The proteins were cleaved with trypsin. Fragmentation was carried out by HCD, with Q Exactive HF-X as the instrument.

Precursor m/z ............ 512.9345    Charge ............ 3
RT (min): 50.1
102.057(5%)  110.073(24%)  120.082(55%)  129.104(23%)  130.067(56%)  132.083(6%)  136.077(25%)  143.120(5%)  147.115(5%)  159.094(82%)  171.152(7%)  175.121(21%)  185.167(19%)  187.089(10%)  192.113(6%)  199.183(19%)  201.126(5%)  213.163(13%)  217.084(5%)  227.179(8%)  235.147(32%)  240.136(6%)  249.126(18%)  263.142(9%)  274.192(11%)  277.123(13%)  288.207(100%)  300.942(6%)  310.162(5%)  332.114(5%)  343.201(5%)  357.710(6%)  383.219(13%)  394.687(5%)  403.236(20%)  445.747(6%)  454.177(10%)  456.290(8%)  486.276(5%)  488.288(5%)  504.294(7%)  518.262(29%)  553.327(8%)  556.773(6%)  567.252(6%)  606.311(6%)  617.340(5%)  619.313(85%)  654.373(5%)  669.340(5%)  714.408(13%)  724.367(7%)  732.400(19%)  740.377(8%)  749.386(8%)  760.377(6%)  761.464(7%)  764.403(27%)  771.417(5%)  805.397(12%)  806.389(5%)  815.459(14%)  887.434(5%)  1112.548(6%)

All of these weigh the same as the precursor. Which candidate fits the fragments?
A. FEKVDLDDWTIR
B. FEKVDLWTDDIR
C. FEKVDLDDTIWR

Option B. Matches among the b and y ions: 7 for A, 9 for B and 6 for C.

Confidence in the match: very high
Peak labels: 102.057 (Imm-E), 120.082 (Imm-F), 159.094 (Imm-W), 175.121 (y1), 217.084 (int(TD)), 249.126 (a2), 277.123 (b2), 288.207 (y2), 310.162 (b5++), 332.114 (int(TDD)), 343.201 (int(KVD)), 394.687 (y6-NH3++), 403.236 (y3), 456.290 (int(KVDL)), 486.276 (b4-H2O), 504.294 (b4), 518.262 (y4), 619.313 (b5), 732.400 (b6), 805.397 (y6)